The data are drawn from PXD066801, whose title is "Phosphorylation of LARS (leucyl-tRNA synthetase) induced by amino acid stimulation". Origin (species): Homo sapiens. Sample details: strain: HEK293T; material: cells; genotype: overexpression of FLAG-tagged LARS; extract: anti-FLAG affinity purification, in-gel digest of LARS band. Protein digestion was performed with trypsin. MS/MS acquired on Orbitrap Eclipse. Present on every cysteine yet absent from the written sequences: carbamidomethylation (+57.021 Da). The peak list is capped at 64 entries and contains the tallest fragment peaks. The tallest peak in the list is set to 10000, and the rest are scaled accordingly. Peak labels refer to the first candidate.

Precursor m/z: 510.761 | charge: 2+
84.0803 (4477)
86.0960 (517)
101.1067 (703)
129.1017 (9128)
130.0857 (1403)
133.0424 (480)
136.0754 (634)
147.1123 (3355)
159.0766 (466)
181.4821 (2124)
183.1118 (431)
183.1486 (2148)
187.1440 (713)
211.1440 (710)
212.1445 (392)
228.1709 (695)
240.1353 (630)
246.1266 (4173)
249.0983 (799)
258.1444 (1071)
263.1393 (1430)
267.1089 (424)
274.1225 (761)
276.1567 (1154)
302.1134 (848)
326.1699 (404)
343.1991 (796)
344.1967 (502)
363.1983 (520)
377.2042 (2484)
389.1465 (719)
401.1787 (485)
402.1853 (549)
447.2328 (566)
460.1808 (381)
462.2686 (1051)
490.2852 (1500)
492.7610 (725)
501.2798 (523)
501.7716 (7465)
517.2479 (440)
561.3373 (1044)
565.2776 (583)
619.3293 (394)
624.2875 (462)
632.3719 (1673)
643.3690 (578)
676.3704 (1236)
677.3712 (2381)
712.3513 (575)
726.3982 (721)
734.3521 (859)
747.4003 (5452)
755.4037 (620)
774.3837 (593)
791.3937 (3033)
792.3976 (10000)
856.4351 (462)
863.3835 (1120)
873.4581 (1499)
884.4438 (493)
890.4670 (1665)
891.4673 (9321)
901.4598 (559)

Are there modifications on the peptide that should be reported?
No, nothing to report.

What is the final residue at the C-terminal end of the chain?
R, that is, arginine.

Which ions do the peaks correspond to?
363.1983  y(3)
462.2686  y(4)
561.3373  y(5)
632.3719  y(6)
747.4003  y(7)
274.1225  b(2)
389.1465  b(3)
460.1808  b(4)
133.0424  a(1)
246.1266  a(2)
86.0960  immonium L/I

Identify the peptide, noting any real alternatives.
1. CLDAVVSTR, probability 99%
Likely co-fragmented peptide: KVDWLTEK [z=2] - y(1) 147.1123, b(2) 228.1709, y(2) 276.1567, b(3) 343.1991, y(3) 377.2042, y(4) 490.2852, y(5) 676.3704, y(6) 791.3937, y(7) 890.4670